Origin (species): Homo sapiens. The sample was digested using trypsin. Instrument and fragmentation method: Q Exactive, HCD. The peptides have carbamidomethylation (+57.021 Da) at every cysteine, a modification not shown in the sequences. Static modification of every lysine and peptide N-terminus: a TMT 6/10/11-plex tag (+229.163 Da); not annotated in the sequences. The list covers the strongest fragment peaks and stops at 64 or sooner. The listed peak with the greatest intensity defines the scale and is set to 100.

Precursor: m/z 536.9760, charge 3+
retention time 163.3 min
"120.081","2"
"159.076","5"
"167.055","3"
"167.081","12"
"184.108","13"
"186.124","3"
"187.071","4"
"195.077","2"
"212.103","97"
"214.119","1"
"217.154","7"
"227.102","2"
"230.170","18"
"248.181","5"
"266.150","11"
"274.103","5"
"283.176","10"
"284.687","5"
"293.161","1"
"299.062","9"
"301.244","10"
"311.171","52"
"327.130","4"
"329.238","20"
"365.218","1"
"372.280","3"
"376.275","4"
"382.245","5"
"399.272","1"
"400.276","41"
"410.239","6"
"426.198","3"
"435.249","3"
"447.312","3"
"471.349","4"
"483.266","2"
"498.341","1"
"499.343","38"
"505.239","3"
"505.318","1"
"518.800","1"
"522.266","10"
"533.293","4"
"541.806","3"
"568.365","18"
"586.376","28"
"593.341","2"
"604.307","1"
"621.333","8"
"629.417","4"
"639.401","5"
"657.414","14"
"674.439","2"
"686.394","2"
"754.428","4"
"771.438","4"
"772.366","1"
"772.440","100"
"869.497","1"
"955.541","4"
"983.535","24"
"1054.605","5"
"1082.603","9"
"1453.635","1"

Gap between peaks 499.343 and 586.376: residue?
Gap of 87.033 observed, consistent with residue mass 87.032 for serine (S).

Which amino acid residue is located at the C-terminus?
Residue: valine (V).

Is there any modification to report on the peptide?
Modifications to report: none.

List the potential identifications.
VAVSADPNVPNVVV [confident]

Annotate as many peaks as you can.
772.440 is b6, 212.103 is int(PN), 311.171 is int(PNV), 400.276 is b2, 499.343 is b3, 586.376 is b4, 983.535 is b8, 329.238 is b1, 230.170 is intact tag, 568.365 is b4-H2O, 657.414 is b5, 184.108 is int(PN-CO), 522.266 is int(PNVPN), 301.244 is a1, 1082.603 is b9, 621.333 is int(PNVPNV), 217.154 is y2, 410.239 is int(VPNV), 1054.605 is a9, 639.401 is b5-H2O, 159.076 is int(SA), 274.103 is int(SAD), 471.349 is a3, 327.130 is int(DPN), 187.071 is int(AD), 754.428 is b6-H2O, 629.417 is a5, 955.541 is a8, 426.198 is int(DPNV), 186.124 is int(NV-CO), 372.280 is a2, 214.119 is int(NV), 869.497 is b7

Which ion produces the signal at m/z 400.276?
The ion b2 accounts for m/z 400.276: the first 2 residues (VA), charge 1+.

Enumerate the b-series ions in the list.
b1, b2, b3, b4, b5, b6, b7, b8 and b9.

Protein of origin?
Rho GDP-dissociation inhibitor 1 (ARHGDIA, P52565), residues 59 to 72.